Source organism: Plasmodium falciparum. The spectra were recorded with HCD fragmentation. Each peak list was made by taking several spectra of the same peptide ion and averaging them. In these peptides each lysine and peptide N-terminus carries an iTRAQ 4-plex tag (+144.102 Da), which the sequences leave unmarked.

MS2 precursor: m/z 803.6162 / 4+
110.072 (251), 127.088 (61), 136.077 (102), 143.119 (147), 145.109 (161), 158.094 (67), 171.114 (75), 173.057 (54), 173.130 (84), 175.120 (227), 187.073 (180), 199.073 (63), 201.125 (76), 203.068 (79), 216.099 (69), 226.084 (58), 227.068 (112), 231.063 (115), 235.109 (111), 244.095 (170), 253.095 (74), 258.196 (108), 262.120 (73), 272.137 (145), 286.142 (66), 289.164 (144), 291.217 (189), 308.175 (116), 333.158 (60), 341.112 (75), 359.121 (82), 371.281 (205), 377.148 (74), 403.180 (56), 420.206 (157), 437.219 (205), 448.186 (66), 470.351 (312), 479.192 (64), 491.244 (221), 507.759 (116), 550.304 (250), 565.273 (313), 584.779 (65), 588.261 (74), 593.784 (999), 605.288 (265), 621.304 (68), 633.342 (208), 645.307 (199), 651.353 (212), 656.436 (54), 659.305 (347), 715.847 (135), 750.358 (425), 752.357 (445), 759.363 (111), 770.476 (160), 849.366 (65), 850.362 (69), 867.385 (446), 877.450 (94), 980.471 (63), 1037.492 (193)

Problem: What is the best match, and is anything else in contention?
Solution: YELTPEHDGMLSIQDDGEGLDFNAMNR
Match confidence: 99%

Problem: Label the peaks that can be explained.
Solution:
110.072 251 imm H
127.088 61 ?
136.077 102 imm Y
143.119 147 internal GL-CO
145.109 161 tag ion
158.094 67 y1-NH3
171.114 75 internal GL
173.057 54 internal DG
173.130 84 internal LS-CO
175.120 227 y1
187.073 180 internal GE
199.073 63 ?
201.125 76 internal LS
203.068 79 internal DD-CO
216.099 69 internal QD-CO
226.084 58 ?
227.068 112 ?
231.063 115 internal DD
235.109 111 ?
244.095 170 internal QD
253.095 74 internal HD
258.196 108 ?
262.120 73 internal FN
272.137 145 y2-NH3
286.142 66 internal GLD
289.164 144 y2
291.217 189 ?
308.175 116 b1
333.158 60 internal FNA
341.112 75 ?
359.121 82 internal QDD
371.281 205 ?
377.148 74 internal DFN
403.180 56 y3-NH3
420.206 157 y3
437.219 205 b2
448.186 66 internal DFNA
470.351 312 ?
479.192 64 internal PEHD
491.244 221 y4
507.759 116 b7++
550.304 250 b3
565.273 313 b8++
584.779 65 b9-H2O++
588.261 74 y5-NH3
593.784 999 b9++
605.288 265 y5
621.304 68 ?
633.342 208 b4-H2O
645.307 199 ?
651.353 212 b4
656.436 54 ?
659.305 347 b10++
715.847 135 b11++
750.358 425 b12-H2O++
752.357 445 y6
759.363 111 b12++
770.476 160 ?
849.366 65 ?
850.362 69 y7-NH3
867.385 446 y7
877.450 94 b6
980.471 63 y8
1037.492 193 y9

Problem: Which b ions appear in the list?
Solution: b1, b2, b3, b4, b6, b7, b8, b9, b10, b11 and b12.

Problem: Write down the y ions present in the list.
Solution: y1, y2, y3, y4, y5, y6, y7, y8 and y9.